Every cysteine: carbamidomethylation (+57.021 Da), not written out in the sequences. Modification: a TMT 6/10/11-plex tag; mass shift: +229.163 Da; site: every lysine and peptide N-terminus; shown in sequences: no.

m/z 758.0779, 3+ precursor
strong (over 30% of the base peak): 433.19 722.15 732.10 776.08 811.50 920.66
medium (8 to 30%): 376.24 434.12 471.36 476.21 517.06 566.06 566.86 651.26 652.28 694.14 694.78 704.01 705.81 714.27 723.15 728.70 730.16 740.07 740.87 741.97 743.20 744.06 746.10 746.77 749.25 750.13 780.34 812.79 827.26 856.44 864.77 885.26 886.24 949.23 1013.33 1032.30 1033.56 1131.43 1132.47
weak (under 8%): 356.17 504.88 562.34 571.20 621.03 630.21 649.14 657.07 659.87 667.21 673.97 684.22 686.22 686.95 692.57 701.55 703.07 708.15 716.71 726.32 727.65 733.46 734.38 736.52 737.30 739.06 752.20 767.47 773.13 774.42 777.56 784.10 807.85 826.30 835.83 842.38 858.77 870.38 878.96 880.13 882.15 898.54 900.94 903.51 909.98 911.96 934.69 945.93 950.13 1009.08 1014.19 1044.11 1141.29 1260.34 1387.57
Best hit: VFPLSCVVQQYAW(diox)GK, probability 0.90
PTMs: dioxidation on W13
Calculated mass: 2271.2128 Da
Mass error: -0.4 ppm
Explained intensity: 46%
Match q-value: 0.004
From protein: Mannose-6-phosphate isomerase (Mpi, Q924M7)
Residues: 6-20
Taxon: Mus musculus
Neutral mass: 2271.212 Da
Residues whose order the peaks leave open: V1-F2, P3-L4, S5-V7
Identified fragments: 376.24 = y1; 433.19 = y2; 651.26 = y3; 722.15 = y4; 885.26 = y5; 1013.33 = y6; 571.20 = y7^2+; 476.21 = b2; 686.22 = b4; 1032.30 = b7; 517.06 = b7^2+; 1131.43 = b8; 566.06 = b8^2+; 1387.57 = b10; 694.78 = b10^2+; 776.08 = b11^2+; 811.50 = b12^2+; 920.66 = b13^2+; 949.23 = b14^2+; 434.12 = y2 isotope; 652.28 = y3 isotope; 723.15 = y4 isotope; 886.24 = y5 isotope; 1014.19 = y6 isotope; 1132.47 = b8 isotope

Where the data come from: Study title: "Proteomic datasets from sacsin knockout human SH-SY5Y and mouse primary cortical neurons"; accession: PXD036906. Organism of origin: Mus musculus. Protease for the digest: trypsin. Note that fragmentation was by CID. Low-resolution MS/MS; allow 0.5 m/z on fragment masses.